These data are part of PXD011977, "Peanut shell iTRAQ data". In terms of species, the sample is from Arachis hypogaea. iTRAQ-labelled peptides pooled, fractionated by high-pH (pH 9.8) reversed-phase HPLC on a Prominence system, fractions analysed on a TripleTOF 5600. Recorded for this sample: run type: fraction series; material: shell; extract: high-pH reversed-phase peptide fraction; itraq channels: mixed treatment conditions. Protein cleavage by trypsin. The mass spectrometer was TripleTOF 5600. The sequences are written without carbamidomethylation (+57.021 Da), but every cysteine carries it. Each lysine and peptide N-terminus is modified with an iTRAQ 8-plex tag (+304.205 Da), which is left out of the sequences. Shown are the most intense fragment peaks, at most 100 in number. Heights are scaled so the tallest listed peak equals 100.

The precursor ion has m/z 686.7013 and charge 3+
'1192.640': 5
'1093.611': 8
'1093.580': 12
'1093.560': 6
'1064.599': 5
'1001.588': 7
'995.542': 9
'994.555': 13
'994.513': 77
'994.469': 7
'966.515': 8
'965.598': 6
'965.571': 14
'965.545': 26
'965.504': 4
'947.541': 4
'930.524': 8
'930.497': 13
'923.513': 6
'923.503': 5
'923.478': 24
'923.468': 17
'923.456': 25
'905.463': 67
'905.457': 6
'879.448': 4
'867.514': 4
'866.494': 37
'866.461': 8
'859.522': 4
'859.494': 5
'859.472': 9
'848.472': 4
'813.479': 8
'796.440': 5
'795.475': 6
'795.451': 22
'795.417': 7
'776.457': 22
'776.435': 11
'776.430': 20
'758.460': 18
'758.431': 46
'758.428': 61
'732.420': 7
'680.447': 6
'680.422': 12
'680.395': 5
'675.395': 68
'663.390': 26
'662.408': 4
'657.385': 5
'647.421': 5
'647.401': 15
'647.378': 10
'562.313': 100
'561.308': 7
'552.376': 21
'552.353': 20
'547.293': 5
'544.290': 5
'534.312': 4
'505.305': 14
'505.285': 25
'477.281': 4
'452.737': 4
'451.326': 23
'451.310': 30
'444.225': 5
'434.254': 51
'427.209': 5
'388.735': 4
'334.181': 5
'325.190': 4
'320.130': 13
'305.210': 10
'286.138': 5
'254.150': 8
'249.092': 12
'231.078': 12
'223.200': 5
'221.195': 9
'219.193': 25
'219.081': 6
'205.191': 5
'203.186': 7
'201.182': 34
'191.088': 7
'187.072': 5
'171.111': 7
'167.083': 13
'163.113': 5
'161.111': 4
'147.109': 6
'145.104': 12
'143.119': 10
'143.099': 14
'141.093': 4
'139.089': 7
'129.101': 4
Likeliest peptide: EAGITM(+15.99)AVVADQTK (0.99)
Modified residues: oxidation on M6
Formula: C74[13C]14H152N22[15N]2O29S
Theoretical neutral mass: 2057.1288 Da
Mass error: -22.7 ppm
Matched intensity: 51%
Order not fixed by the main ion series: none
Identified fragments:
mz,ion
451.326,y1
552.376,y2
680.422,y3
795.451,y4
866.494,y5
965.545,y6
434.254,b1
505.285,b2
562.313,b3
675.395,b4
776.435,b5
923.478,b6
994.513,b7
1093.580,b8
1192.640,b9
662.408,y3-H2O
663.390,y3-NH3
848.472,y5-H2O
947.541,y6-H2O
657.385,b4-H2O
758.431,b5-H2O
905.463,b6-H2O
534.312,a3
647.401,a4
966.515,a7
171.111,internal GI
187.072,internal AD
219.081,internal M(+15.99)A
286.138,internal VAD
305.210,intact tag